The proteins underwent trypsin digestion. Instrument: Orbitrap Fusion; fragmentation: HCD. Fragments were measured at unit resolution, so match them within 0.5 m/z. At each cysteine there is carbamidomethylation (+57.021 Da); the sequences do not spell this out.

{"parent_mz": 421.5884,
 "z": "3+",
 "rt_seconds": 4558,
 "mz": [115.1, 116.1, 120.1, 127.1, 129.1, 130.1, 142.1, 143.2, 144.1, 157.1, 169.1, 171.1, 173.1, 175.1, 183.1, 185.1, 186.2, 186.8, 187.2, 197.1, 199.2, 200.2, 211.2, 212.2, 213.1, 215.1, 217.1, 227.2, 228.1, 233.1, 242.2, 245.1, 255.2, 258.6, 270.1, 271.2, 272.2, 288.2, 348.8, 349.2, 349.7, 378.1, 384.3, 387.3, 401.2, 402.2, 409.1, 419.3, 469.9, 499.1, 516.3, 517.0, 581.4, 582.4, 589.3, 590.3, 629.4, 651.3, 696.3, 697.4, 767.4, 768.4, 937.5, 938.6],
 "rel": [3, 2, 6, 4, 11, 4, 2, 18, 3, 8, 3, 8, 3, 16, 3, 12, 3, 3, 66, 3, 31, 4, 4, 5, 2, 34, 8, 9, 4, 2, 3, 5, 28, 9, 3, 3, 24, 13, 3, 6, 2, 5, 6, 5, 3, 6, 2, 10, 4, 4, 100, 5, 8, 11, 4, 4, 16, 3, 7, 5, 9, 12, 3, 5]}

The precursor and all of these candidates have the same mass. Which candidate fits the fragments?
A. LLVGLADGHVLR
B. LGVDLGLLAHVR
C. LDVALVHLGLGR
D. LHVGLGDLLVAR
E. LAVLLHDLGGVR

Candidate A, LLVGLADGHVLR. Count the b and y ions that match: 11 for A, 3 for B, 6 for C, 2 for D and 2 for E.

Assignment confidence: 99%
Labelled peaks: 199.2 a2, 175.1 y1, 288.2 y2, 227.2 b2, 767.4 y7, 581.4 y5, 157.1 y1-H2O, 696.3 y6, 387.3 y3, 348.8 y6²⁺, 937.5 y9